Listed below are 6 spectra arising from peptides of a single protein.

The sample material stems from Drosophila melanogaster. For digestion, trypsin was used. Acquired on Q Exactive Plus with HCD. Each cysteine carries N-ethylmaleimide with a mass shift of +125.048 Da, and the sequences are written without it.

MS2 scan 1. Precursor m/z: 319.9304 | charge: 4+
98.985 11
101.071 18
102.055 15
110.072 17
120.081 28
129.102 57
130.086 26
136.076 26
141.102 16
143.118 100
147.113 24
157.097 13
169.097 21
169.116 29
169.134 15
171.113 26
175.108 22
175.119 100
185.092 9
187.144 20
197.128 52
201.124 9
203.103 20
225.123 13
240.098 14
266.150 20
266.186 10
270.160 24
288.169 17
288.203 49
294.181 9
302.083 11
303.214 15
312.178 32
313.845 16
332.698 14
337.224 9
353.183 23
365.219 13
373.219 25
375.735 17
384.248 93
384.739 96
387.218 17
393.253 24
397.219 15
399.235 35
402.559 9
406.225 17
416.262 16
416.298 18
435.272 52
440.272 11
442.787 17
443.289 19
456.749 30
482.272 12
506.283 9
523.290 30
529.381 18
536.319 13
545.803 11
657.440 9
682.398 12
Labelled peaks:
175.119 y1
312.178 y2
440.272 y3
682.398 y5
406.225 y6^2
456.749 y7^2
506.283 y8^2
402.559 y10^3
169.097 b2
266.150 b3
365.219 b4
332.698 y5-H2O^2
397.219 y6-H2O^2
545.803 y9-H2O^2
141.102 a2
337.224 a4
294.181 PPV internal
102.055 imm(E)
110.072 imm(H)
Top hit: APPVTEELKHR
Reliability: 99%

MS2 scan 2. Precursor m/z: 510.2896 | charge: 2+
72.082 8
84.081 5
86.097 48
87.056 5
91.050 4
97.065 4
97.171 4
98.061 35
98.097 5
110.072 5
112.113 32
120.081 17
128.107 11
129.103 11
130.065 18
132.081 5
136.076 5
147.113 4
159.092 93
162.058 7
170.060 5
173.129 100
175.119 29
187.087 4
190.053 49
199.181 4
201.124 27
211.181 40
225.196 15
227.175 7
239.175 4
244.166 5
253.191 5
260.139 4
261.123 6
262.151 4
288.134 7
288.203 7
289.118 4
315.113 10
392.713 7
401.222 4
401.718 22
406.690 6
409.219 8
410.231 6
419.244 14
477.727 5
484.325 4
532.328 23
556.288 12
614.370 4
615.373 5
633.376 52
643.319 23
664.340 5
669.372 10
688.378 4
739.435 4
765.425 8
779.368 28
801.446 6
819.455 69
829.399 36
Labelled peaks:
175.119 y1
288.203 y2
419.244 y3
532.328 y4
633.376 y5
819.455 y6
410.231 y6^2
201.124 b2
801.446 y6-H2O
401.222 y6-H2O^2
401.718 y6-NH3^2
173.129 a2
260.139 WT-CO internal
288.134 WT internal
86.097 imm(L/I)
159.092 imm(W)
Top hit: SLWTLMIR
Reliability: 99%

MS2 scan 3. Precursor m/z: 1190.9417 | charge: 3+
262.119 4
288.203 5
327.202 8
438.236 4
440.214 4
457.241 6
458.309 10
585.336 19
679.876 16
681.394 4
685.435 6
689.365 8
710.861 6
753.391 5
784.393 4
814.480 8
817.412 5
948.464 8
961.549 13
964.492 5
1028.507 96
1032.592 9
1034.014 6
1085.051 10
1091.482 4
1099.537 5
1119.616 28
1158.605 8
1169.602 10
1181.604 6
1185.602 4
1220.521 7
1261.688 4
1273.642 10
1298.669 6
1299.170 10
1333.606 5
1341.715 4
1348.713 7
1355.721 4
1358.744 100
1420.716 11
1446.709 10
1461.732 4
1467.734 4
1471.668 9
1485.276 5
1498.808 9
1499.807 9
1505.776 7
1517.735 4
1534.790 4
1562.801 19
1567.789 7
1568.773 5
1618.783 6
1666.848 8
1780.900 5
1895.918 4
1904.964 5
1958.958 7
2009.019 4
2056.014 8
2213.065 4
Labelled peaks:
288.203 y2
458.309 y4
685.435 y6
814.480 y7
961.549 y8
1032.592 y9
1119.616 y10
1261.688 y12
1358.744 y13
679.876 y13^2
1505.776 y14
753.391 y14^2
1562.801 y15
1904.964 y18
457.241 b5
1273.642 b12
1420.716 b13
710.861 b13^2
1567.789 b14
784.393 b14^2
1666.848 b15
1780.900 b16
1895.918 b17
948.464 b17^2
2009.019 b18
2213.065 b20
1341.715 y13-NH3
1498.808 y15-CH4SO
440.214 b5-NH3
1169.602 parent-CH4SO^3
1499.807 y15-CH4SO isotope
Top hit: LGATNPSKFDLEFFVNDLGM[Oxidation]PAASAFENLGLLR
Reliability: 99%

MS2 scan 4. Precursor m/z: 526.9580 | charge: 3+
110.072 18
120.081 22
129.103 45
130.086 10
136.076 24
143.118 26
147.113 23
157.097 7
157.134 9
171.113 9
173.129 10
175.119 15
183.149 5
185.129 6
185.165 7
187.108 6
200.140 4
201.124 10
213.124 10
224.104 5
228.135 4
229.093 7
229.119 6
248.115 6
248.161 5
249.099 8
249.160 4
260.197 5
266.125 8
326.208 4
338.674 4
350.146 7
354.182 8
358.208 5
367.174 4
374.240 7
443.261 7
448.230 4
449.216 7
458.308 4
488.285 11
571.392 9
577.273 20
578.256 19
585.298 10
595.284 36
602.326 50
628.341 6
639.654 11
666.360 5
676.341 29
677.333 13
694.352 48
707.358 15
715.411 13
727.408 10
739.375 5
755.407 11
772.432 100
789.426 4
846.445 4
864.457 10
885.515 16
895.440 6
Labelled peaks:
147.113 y1
260.197 y2
374.240 y3
488.285 y4
602.326 y5
715.411 y6
358.208 y6^2
772.432 y7
885.515 y8
443.261 y8^2
266.125 b2
367.174 b3
595.284 b5
694.352 b6
864.457 b8
129.103 y1-H2O
130.086 y1-NH3
585.298 y5-NH3
755.407 y7-NH3
248.115 b2-H2O
249.099 b2-NH3
350.146 b3-NH3
448.230 b4-H2O
449.216 b4-NH3
577.273 b5-H2O
578.256 b5-NH3
676.341 b6-H2O
338.674 b6-H2O^2
789.426 b7-H2O
846.445 b8-H2O
666.360 a6
143.118 LG-CO internal
171.113 LG internal
173.129 TV-CO internal
200.140 LN-CO internal
201.124 TV internal
228.135 LN internal
229.093 NN internal
229.119 VE internal
110.072 imm(H)
Top hit: QHTVEVLGLNNNLK
Reliability: 99%

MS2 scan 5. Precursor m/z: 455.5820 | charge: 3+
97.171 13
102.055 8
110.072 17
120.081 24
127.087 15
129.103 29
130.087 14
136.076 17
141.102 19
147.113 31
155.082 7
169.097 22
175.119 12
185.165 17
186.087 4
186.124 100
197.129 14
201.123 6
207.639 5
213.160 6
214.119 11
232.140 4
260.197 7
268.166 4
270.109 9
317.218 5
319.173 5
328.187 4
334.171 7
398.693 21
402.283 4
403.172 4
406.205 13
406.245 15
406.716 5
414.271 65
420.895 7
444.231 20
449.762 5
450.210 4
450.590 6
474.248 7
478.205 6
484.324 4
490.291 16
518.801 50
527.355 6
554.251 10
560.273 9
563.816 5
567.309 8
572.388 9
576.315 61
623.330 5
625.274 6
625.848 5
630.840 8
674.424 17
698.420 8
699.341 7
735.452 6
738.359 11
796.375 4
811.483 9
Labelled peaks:
147.113 y1
260.197 y2
317.218 y3
414.271 y4
207.639 y4^2
527.355 y5
674.424 y6
811.483 y7
406.245 y7^2
490.291 y9^2
518.801 y10^2
576.315 y11^2
625.848 y12^2
214.119 b2
129.103 y1-H2O
130.087 y1-NH3
567.309 y11-H2O^2
186.124 a2
127.087 GP-CO internal
141.102 PA-CO internal
155.082 GP internal
169.097 PA internal
268.166 IPG internal
270.109 DGP internal
110.072 imm(H)
120.081 imm(F)
Top hit: NVDGPAHFIPGLK
Reliability: 99%

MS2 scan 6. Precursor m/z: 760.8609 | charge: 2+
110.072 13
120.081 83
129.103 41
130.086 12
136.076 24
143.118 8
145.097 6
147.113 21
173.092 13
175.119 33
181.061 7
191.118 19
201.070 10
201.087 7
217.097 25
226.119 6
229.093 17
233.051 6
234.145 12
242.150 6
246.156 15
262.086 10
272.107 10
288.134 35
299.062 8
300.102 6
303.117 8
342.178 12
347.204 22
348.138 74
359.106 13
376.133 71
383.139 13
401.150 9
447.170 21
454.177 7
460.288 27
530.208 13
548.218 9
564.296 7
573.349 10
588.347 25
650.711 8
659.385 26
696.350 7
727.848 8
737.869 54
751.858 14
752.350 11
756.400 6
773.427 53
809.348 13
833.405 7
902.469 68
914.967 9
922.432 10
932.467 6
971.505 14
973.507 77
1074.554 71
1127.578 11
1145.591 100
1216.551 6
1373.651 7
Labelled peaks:
175.119 y1
246.156 y2
347.204 y3
460.288 y4
588.347 y5
659.385 y6
773.427 y7
902.469 y8
973.507 y9
1074.554 y10
1145.591 y11
1373.651 y12
376.133 b2
447.170 b3
548.218 b4
756.400 y7-NH3
1127.578 y11-H2O
564.296 y11-H2O^2
530.208 b4-H2O
348.138 a2
751.858 parent-H2O^2
752.350 parent-NH3^2
145.097 AT-CO internal
173.092 AT internal
201.087 AE internal
242.150 QL internal
272.107 CA-CO internal
300.102 CA internal
383.139 CAT-H2O internal
401.150 CAT internal
120.081 imm(F)
Top hit: FCATAENAQLTAR
Reliability: 99%

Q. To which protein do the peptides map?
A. Protein virilizer (vir, Q9W1R5).